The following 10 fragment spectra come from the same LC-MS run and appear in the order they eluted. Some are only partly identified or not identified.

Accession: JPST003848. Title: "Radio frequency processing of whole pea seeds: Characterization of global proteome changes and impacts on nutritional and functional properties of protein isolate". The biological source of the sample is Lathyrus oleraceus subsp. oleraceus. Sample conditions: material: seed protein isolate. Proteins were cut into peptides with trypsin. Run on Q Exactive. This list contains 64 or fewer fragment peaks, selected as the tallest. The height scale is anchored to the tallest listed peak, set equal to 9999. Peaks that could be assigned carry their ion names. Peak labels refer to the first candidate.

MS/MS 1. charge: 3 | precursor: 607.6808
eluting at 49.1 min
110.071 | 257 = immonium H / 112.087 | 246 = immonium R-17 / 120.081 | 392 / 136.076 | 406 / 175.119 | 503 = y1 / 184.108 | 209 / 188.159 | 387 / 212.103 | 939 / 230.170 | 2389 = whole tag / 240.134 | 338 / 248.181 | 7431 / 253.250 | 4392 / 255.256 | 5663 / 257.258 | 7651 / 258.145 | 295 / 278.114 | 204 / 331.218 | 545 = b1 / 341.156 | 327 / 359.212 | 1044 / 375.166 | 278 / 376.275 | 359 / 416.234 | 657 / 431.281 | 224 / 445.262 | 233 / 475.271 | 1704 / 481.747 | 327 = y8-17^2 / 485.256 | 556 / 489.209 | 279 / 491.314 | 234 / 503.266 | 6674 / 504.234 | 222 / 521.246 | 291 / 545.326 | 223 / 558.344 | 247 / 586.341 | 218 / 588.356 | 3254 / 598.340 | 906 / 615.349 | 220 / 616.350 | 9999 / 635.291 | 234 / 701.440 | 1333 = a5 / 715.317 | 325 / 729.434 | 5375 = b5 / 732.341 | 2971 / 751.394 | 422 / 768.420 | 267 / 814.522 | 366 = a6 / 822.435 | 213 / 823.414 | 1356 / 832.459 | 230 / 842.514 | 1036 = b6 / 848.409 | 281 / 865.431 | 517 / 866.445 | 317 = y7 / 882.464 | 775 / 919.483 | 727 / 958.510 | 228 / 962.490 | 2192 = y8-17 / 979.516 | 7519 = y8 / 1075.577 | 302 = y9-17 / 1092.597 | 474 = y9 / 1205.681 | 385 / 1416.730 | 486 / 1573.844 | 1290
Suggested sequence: [TMT6plex]-TLDAVLLN[Ammonia-loss]MRIHGR
Confidence: 30%

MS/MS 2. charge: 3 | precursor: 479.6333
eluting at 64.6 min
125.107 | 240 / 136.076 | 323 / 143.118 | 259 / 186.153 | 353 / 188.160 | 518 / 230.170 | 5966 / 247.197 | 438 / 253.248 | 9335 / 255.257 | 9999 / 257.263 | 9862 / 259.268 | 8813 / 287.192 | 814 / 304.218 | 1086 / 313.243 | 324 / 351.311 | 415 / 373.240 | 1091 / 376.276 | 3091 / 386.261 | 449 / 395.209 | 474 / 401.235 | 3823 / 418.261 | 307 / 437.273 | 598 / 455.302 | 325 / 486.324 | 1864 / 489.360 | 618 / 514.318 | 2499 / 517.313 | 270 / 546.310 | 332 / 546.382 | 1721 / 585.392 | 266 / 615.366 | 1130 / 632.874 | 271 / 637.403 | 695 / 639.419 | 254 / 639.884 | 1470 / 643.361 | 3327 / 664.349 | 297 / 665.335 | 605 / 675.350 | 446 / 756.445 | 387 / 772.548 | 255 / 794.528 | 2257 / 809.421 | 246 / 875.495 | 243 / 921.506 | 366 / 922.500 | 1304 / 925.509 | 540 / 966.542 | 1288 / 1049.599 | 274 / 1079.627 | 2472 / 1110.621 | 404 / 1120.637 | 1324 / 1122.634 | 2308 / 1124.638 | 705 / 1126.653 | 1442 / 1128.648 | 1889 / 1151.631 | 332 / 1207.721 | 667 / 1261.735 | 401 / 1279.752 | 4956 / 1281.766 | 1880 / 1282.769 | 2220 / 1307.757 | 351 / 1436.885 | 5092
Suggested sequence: no confident match

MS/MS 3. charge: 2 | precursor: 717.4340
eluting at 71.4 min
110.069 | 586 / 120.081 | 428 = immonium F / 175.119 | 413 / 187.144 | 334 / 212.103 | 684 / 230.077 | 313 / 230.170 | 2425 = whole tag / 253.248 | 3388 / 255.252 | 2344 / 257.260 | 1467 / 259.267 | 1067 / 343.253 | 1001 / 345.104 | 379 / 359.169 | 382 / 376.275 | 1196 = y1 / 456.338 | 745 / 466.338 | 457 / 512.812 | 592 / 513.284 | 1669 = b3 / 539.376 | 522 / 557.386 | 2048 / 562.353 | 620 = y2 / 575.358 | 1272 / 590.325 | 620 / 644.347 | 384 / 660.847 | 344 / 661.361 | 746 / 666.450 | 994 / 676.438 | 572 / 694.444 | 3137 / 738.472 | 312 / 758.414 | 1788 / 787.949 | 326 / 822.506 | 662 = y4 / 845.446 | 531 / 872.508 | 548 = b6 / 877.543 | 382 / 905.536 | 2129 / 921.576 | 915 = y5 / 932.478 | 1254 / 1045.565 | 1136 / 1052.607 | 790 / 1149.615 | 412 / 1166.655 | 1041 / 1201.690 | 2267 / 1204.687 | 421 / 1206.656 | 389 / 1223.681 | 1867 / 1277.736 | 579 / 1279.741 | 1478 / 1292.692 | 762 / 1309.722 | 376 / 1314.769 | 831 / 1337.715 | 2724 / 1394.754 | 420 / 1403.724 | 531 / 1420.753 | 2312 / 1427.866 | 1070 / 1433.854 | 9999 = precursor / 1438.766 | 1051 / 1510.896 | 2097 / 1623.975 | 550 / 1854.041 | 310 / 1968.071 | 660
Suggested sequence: [TMT6plex]-PADVFLWK[TMT6plex]
Confidence: 60%

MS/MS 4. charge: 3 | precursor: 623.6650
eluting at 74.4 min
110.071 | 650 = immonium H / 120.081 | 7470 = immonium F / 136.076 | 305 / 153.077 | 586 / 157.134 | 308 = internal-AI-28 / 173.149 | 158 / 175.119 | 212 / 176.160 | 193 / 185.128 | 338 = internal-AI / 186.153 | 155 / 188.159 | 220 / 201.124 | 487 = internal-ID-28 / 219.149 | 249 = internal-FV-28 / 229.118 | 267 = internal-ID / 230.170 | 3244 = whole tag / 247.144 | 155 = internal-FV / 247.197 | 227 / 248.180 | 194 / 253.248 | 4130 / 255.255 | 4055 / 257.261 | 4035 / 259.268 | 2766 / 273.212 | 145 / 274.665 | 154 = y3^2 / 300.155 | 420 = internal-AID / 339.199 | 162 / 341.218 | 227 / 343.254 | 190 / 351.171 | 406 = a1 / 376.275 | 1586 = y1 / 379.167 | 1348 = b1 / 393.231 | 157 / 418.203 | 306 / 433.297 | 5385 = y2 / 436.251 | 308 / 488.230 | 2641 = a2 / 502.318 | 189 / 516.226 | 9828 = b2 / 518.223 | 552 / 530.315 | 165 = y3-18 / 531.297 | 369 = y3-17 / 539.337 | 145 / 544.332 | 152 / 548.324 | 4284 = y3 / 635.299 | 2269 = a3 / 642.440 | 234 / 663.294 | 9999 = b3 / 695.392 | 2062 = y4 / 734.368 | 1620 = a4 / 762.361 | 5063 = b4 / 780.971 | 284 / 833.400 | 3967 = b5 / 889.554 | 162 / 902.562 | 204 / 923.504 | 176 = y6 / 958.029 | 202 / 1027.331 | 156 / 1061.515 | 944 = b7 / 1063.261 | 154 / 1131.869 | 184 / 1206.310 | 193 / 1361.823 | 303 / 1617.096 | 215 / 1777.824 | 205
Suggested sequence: [+229.1629]-C[+45.9877]HFVAIDIFN[+0.9840]GK[+229.1629]
Confidence: 90%
Species: Pisum sativum

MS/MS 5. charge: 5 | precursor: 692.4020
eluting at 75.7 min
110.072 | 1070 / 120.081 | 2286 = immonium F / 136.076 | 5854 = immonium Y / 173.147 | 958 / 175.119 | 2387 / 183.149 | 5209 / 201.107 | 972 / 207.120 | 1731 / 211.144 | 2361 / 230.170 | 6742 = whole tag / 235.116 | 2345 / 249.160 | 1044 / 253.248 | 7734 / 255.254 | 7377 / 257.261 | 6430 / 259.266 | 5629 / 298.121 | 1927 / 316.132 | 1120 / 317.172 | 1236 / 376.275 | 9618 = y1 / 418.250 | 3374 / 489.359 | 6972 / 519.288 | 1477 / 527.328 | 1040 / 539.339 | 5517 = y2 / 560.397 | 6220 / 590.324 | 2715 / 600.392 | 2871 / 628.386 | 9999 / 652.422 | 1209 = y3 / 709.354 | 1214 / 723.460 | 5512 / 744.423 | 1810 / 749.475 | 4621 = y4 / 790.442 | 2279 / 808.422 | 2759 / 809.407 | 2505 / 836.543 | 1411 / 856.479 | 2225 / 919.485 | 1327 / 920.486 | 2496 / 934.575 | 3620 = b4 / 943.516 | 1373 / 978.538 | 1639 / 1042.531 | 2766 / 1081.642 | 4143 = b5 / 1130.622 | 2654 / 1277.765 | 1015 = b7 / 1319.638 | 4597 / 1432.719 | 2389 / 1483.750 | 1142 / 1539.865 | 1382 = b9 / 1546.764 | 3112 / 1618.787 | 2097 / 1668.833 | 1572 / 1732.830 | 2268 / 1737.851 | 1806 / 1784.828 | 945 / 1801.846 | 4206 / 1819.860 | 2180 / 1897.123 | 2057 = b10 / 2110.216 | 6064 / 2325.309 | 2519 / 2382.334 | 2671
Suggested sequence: [TMT6plex]-FK[TMT6plex]AEFPVFDK[TMT6plex]VDVNGANAAPIYK[TMT6plex] selected as M+1
Confidence: 70%
Could also be: [TMT6plex]-FK[TMT6plex]AEFPVFDK[TMT6plex]VDVN[Deamidated]GANAAPIYK[TMT6plex] 20%
Species: Pisum sativum

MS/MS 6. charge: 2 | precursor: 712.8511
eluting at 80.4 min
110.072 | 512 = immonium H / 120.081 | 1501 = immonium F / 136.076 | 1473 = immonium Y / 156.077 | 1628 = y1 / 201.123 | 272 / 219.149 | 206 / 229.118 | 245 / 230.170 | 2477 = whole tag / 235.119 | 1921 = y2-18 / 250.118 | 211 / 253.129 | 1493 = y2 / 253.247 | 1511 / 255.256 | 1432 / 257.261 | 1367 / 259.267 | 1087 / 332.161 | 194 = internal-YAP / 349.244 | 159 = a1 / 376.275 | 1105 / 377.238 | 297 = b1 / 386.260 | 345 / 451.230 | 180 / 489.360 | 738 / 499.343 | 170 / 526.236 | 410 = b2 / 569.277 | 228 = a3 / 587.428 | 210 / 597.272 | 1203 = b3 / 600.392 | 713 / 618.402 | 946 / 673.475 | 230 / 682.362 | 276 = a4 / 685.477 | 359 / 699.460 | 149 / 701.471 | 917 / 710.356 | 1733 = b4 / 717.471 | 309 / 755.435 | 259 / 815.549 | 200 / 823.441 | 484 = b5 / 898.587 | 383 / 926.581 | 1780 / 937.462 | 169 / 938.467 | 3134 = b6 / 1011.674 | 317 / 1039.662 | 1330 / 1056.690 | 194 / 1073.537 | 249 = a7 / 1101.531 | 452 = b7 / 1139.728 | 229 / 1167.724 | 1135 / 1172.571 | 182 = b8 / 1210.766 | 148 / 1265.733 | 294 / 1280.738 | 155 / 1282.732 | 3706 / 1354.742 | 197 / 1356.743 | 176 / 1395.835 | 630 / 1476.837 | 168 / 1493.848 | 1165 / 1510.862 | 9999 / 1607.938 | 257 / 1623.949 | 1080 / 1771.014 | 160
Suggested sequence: [+229.1629]-FC[+45.9877]ALIDYAPH
Confidence: 90%

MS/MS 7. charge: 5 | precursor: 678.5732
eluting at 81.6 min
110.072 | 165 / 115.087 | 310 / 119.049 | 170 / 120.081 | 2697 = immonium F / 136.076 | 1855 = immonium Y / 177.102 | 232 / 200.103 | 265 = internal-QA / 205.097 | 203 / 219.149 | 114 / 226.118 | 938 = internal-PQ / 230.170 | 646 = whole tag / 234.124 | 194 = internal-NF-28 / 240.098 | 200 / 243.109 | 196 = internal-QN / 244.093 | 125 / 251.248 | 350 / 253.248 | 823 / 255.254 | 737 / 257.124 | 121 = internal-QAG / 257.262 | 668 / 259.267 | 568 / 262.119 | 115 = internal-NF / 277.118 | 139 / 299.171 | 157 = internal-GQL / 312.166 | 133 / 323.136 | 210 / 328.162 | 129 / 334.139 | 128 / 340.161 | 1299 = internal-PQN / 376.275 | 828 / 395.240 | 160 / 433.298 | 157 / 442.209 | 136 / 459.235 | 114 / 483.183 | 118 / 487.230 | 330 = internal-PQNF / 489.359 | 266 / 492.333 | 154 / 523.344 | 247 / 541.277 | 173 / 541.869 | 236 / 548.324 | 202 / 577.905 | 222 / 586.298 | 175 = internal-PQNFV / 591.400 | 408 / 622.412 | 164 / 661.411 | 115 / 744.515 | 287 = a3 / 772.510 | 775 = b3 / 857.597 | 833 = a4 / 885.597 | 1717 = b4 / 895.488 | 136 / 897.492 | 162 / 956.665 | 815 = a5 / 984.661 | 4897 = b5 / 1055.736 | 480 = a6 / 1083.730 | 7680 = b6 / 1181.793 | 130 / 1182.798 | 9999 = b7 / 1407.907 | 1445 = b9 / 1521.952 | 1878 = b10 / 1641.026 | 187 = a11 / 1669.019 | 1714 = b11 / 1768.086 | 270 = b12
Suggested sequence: [TMT6plex]-K[TMT6plex]GQLVVVPQNFVVAEQAGEEEGLEYVV
Confidence: 90%
Elemental formula: C148[13C]8H248N34[15N]2O47; Order not fixed by the main ion series: K1-Q3, P8-Q9, V13-V27

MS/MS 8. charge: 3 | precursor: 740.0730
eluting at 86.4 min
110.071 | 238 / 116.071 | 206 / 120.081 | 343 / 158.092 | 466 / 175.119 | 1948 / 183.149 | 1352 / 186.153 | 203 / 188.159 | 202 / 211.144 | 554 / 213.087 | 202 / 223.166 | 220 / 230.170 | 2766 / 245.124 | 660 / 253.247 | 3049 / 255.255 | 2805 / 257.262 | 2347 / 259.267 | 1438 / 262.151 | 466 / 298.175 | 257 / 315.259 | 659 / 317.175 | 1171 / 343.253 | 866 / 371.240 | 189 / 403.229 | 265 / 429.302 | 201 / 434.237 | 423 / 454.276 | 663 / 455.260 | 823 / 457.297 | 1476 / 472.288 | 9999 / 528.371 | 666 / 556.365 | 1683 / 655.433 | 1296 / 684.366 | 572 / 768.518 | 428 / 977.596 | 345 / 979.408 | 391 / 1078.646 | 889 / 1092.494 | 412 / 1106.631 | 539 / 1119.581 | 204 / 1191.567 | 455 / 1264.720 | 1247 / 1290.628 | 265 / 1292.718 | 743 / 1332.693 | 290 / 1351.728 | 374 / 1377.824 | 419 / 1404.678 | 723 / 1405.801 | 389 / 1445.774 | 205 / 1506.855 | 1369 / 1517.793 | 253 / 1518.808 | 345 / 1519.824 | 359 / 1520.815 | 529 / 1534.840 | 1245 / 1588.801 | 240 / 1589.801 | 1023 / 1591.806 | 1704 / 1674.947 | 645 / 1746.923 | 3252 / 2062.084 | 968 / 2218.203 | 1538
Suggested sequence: none found

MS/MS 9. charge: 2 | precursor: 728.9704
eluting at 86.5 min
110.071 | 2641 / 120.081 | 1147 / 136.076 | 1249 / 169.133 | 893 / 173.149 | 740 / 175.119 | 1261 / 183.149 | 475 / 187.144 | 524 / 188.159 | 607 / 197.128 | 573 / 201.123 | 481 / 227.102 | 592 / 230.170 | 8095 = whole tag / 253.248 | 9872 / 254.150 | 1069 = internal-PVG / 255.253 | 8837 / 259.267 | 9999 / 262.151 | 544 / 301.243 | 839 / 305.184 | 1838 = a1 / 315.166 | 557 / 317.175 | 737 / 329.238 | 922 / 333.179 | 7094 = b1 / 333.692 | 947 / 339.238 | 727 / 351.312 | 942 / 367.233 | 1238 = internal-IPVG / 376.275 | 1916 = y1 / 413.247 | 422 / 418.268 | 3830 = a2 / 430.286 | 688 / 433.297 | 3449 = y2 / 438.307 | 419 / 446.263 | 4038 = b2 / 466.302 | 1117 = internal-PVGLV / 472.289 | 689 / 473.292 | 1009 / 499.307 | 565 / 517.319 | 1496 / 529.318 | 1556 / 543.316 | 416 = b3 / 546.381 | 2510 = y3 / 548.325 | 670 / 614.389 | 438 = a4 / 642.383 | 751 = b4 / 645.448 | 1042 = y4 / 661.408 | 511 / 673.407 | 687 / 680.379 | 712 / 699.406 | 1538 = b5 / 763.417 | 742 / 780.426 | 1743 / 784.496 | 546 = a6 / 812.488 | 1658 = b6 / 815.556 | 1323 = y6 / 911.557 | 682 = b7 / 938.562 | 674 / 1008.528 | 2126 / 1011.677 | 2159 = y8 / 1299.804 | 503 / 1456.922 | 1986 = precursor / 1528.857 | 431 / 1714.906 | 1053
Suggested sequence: [+229.1629]-CIPVGLVIGK[+229.1629]
Confidence: 90%
Species: Pisum sativum

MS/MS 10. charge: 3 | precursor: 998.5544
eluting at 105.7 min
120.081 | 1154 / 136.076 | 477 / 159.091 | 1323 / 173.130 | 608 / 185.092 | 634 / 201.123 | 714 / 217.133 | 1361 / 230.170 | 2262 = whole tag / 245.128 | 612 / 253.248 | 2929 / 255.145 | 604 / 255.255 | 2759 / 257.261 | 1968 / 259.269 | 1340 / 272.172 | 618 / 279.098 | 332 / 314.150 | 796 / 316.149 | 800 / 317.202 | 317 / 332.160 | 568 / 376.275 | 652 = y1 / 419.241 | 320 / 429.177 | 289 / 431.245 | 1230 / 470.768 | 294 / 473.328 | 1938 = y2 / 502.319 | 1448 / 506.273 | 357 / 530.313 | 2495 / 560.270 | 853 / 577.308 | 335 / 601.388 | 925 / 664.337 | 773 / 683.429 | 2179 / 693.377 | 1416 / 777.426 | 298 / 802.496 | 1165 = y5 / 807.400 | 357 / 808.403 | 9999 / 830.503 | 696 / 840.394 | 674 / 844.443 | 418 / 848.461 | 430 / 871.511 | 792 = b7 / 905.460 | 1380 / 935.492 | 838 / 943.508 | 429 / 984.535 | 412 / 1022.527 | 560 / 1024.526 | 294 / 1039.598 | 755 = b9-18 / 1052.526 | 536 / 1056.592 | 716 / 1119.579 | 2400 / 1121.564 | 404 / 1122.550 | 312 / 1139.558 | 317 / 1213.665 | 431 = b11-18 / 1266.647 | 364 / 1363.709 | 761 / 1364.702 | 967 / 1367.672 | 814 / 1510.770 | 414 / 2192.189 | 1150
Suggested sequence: [TMT6plex]-TALVDAASVSSLMTTTEAIVSELPK[TMT6plex] selected as M+1
Confidence: 60%